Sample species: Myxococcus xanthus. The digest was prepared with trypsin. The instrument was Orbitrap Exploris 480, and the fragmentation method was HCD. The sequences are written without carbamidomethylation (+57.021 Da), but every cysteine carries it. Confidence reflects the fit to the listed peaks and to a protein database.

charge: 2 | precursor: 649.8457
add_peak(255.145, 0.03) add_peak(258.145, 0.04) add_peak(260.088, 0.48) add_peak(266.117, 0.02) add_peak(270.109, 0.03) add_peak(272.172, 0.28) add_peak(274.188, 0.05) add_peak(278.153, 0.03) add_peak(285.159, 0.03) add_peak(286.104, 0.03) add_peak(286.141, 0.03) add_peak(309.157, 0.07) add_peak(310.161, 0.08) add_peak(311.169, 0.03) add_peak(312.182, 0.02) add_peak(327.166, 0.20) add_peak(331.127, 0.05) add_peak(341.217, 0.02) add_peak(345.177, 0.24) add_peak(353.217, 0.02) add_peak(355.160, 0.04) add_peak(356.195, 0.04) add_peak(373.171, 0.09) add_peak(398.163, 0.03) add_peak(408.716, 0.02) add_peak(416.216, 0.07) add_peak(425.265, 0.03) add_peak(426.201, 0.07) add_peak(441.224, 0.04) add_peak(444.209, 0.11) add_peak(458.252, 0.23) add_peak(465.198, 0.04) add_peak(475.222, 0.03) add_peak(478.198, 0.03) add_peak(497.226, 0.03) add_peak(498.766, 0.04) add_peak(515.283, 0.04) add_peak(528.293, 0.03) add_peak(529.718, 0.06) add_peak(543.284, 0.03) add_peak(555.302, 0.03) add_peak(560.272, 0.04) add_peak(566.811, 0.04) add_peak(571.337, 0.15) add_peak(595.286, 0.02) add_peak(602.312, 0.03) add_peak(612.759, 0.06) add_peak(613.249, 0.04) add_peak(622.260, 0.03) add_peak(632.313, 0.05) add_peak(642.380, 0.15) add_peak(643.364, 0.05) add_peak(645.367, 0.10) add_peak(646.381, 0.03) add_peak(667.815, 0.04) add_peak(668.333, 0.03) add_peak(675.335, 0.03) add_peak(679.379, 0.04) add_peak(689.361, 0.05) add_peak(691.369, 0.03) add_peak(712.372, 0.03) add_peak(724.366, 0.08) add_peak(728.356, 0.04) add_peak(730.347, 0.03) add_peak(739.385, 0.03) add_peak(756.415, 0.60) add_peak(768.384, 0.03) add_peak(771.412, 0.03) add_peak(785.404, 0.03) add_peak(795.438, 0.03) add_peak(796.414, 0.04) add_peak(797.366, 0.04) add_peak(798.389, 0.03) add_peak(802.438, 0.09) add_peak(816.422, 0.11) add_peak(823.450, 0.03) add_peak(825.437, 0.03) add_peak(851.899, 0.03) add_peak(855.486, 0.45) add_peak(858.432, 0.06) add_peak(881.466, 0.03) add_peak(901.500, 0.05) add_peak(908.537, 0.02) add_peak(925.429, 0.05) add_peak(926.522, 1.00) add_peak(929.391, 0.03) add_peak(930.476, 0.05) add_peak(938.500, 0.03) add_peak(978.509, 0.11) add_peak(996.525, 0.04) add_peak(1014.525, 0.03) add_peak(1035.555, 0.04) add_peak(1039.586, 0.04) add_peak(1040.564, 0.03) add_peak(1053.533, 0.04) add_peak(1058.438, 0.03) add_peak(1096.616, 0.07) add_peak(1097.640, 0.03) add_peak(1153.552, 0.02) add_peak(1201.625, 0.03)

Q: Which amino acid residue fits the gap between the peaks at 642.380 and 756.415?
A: The spacing of 114.035 matches asparagine (N), whose residue mass is 114.043.

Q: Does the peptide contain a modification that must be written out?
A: No modifications to list.

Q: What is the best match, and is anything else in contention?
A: SDGIAVNAIWPR [secure]

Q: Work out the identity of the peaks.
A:
  255.145 y2-NH3
  260.088 b3
  272.172 y2
  285.159 int(AVN)
  286.141 int(DGI)
  341.217 int(GIAV)
  345.177 a4
  355.160 b4-H2O
  356.195 int(AVNA)
  373.171 b4
  416.216 a5
  426.201 b5-H2O
  441.224 y3-NH3
  444.209 b5
  458.252 y3
  515.283 a6
  543.284 b6
  571.337 y4
  642.380 y5
  728.356 b8
  739.385 y6-NH3
  756.415 y6
  855.486 y7
  926.522 y8
  1096.616 y10

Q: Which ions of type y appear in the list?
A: y2, y3, y4, y5, y6, y7, y8 and y10.